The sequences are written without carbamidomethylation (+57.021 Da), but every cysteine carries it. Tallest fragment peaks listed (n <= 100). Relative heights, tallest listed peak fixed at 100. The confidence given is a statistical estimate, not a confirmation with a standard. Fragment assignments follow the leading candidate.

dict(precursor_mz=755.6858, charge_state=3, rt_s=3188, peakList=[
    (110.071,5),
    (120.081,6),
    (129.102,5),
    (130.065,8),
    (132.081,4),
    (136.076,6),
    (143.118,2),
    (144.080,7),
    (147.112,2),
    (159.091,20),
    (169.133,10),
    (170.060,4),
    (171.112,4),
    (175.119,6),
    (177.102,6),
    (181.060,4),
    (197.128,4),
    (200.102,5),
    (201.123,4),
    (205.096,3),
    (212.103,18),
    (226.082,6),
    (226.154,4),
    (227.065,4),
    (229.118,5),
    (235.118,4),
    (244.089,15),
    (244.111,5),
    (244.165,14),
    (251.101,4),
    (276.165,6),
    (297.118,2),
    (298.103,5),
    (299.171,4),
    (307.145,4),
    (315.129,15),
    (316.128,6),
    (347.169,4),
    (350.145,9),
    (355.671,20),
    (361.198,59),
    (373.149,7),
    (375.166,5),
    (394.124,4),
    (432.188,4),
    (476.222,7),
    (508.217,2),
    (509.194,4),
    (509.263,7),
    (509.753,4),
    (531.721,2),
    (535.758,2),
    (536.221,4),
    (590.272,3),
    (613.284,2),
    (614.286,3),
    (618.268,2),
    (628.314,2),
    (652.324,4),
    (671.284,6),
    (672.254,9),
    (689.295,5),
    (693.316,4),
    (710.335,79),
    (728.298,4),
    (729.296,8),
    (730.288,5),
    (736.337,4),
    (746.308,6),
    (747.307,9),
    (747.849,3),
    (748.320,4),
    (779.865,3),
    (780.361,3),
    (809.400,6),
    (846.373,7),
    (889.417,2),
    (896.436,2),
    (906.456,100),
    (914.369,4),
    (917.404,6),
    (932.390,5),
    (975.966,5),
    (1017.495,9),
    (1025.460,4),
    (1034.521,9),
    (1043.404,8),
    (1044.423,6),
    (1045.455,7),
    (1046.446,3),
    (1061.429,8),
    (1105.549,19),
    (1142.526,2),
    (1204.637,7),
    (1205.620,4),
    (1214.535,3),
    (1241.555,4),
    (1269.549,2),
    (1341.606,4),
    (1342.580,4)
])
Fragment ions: 175.119 (y1 +R), 361.198 (y2 +W), 476.222 (y3 +D), 613.284 (y4 +H), 307.145 (y4++), 710.335 (y5 +P), 355.671 (y5++), 809.400 (y6 +V), 906.456 (y7 +P), 1034.521 (y8 +Q), 1105.549 (y9 +A), 975.966 (y16++), 244.089 (b2 +QD), 315.129 (b3 +A), 689.295 (b6 +PNY), 746.308 (b7 +G), 932.390 (b8 +W), 1061.429 (b9 +E), 693.316 (y5-NH3), 1017.495 (y8-NH3), 226.082 (b2-H2O), 227.065 (b2-NH3), 297.118 (b3-H2O), 298.103 (b3-NH3), 508.217 (b5-H2O), 509.194 (b5-NH3), 671.284 (b6-H2O), 672.254 (b6-NH3), 728.298 (b7-H2O), 914.369 (b8-H2O), 1342.580 (b12-NH3), 143.118 (internal VA-CO), 169.133 (internal PV-CO), 171.112 (internal VA), 197.128 (internal PV), 200.102 (internal AQ), 201.123 (internal EV-CO), 212.103 (internal PN), 229.118 (internal EV), 235.118 (internal PH), 299.171 (internal VAQ), 316.128 (internal WE), 350.145 (internal PHD), 373.149 (internal GWE), 375.166 (internal PNY), 432.188 (internal PNYG), 536.221 (internal PHDW), 618.268 (internal PNYGW), 747.307 (internal PNYGWE), 110.071 (imm H), 136.076 (imm Y), 159.091 (imm W)
Rank 1: QDAPNYGWEVAQPVPHDWR (firm, 99%)
PTMs: none; Cleavages seen: 15 of 18; Organism: Homo sapiens

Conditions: Sample origin: Homo sapiens. Fragmentation: HCD.